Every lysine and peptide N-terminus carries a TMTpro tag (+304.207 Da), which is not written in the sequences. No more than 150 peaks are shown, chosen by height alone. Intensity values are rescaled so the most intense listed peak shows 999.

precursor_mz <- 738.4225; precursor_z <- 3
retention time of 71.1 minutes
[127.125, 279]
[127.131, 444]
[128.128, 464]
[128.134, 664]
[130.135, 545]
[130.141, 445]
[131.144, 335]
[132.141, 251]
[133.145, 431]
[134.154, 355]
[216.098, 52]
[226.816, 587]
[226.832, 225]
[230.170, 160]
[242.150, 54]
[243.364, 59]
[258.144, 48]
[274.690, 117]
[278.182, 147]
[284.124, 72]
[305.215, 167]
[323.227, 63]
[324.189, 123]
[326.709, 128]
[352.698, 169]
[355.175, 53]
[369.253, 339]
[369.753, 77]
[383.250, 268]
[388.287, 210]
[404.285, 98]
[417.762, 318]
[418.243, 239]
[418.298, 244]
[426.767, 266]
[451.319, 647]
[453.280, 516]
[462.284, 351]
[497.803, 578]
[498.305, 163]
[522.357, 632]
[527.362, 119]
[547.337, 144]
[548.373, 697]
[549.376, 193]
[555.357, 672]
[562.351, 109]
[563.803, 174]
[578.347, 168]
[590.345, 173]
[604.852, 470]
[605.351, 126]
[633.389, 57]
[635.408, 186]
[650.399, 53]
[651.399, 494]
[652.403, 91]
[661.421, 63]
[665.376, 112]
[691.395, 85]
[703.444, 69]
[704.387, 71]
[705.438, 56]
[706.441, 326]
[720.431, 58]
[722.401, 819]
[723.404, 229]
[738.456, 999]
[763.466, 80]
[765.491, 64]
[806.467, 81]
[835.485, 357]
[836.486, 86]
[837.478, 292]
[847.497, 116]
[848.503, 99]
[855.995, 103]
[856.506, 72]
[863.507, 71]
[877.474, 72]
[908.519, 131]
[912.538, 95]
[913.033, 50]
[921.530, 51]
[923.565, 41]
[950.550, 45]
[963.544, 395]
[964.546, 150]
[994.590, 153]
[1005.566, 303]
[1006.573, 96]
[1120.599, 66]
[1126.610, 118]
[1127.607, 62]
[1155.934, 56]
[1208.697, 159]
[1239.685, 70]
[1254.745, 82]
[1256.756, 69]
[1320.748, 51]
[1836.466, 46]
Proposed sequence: IHPLSAAVDPAWEAK (0.99)
Modifications: only the fixed ones
Error: -2.0 ppm
Intensity explained: 56%
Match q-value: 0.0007
Measured neutral mass: 2212.246 Da
Cleavage: one end was not made by the enzyme
Annotated peaks: 555.36 b2, 128.13 reporter ion, 451.32 y1, 522.36 y2, 497.80 b7²⁺, 130.14 reporter ion, 453.28 b6-H2O²⁺, 651.40 y3, 604.85 b9²⁺, 128.13 reporter ion, 130.14 reporter ion, 127.13 reporter ion, 133.15 reporter ion, 134.15 reporter ion, 462.28 b6²⁺, 131.14 reporter ion, 417.76 b5-H2O²⁺, 1005.57 y6, 837.48 y4, 127.13 reporter ion, 383.25 b4²⁺, 426.77 b5²⁺, 132.14 reporter ion, 418.30 b1, 305.22 tag ion, 498.31 b7²⁺ iso1, 1208.70 b9, 994.59 b7, 278.18 b2²⁺, 547.34 b8²⁺, 908.52 y5, 326.71 b3²⁺, 605.35 b9²⁺ iso1, 527.36 a2, 1006.57 y6 iso1, 652.40 y3 iso1, 284.12 internal DPA, 1120.60 y7, 765.49 b4, 633.39 y3-H2O, 242.15 internal AAV, 355.18 internal PAW, 923.57 b6

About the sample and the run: Enzymatic digestion was performed using trypsin. The instrument was Orbitrap Fusion Lumos.